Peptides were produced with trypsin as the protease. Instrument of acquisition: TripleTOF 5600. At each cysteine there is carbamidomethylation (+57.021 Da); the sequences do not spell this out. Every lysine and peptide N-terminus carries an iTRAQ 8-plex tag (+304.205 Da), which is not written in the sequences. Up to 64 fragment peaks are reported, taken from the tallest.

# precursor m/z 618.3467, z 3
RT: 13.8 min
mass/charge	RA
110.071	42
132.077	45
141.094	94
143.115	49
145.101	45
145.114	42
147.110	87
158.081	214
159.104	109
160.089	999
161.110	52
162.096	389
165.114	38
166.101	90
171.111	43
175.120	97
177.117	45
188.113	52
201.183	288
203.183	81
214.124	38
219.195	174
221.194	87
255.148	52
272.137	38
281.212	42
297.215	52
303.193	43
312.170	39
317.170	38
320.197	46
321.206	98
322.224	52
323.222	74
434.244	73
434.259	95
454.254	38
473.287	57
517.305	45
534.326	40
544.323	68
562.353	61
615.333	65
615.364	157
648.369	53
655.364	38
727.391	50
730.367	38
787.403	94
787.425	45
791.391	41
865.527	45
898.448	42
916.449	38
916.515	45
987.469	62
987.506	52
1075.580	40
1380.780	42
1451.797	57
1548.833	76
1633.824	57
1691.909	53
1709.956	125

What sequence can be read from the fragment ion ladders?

The precursor, m/z 618.3467 with charge state 3+, has neutral mass 1852.018 Da.

Beginning at water plus a proton (19.018), read the y ions from the C-terminus:
y1 175.120: +156.102 = R
y ion 473.287: +298.167 = an unread stretch
y ion 544.323: +71.036 = A
y ion 615.364: +71.041 = A
y ion 787.403: +172.039 = perhaps D + G (order unknown)
y ion 916.449: +129.046 = E
y ion 987.469: +71.020 = A
Spacing between the final y ion and MH+: 865.56 = perhaps E + K(+304.21), after taking off the terminal +304.21 (order unknown)

b series, read from the N-terminus, beginning at a proton (1.007):
b1 434.259: +433.252 = E with the terminal +304.21
b ion 1380.780: +946.521 = an unread stretch
b ion 1451.797: +71.017 = A
How far from the last b ion to MH+ minus water? 383.22 = an unread stretch

Between the cleavages of b 434.259 and y 987.469, by the precursor mass: 432.30 = K(+304.21)
Between the cleavages of b 1451.797 and y 175.120, by the precursor mass: 227.12 = perhaps L/I + N, or Q + V (order unknown)

So far the sequence reads EKAE<172.039>AAA<227.12>R, with masses in place of the unread parts.

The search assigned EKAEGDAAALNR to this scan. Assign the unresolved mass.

172.039: GD, 172.048 by calculation
227.12: LN, 227.127 by calculation
Total: 1852.026 Da calculated, 1852.018 Da from the precursor.

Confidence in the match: 99%
Marked peaks:
175.120: y1
473.287: y4
544.323: y5
615.364: y6
787.403: y8
916.449: y9
987.469: y10
434.259: b1
655.364: b7(2+)
1380.780: b8
1451.797: b9
272.137: y2-17
898.448: y9-18